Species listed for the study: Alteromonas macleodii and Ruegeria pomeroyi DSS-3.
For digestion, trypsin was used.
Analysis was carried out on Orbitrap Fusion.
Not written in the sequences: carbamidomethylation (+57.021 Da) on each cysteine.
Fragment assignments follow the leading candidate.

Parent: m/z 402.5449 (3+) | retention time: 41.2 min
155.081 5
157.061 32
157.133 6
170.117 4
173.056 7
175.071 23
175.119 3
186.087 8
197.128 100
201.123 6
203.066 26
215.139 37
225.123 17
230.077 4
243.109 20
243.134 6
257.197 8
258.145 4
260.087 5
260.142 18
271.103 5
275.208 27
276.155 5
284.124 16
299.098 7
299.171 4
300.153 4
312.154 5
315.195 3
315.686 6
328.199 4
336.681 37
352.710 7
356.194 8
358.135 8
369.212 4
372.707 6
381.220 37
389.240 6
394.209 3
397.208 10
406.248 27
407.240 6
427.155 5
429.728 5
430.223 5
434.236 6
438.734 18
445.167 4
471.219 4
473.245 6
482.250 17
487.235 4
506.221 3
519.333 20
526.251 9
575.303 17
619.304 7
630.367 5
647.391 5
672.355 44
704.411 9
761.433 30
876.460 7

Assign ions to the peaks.
275.208 y2 +KK, 406.248 y3 +M, 519.333 y4 +I, 647.391 y5 +Q, 704.411 y6 +G, 352.710 y6++, 761.433 y7 +G, 381.220 y7++, 876.460 y8 +D, 438.734 y8++, 482.250 y9++ +S, 243.134 b2 +EL, 257.197 y2-H2O, 630.367 y5-NH3, 315.686 y5-NH3++, 372.707 y7-NH3++, 429.728 y8-H2O++, 430.223 y8-NH3++, 473.245 y9-H2O++, 225.123 b2-H2O, 312.154 b3-H2O, 215.139 a2, 230.077 internal DGG, 243.109 internal GGQ, 260.087 internal SDG, 299.171 internal GQI, 356.194 internal GGQI, 358.135 internal DGGQ

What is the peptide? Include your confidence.
1. ELSDGGQIMKK, 99%

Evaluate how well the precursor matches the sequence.
The expected m/z is 402.5447, making the error +0.6 ppm.

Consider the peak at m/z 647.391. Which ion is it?
The annotation at m/z 647.391 is y5, which stands for the last 5 residues (QIMKK), charge 1+.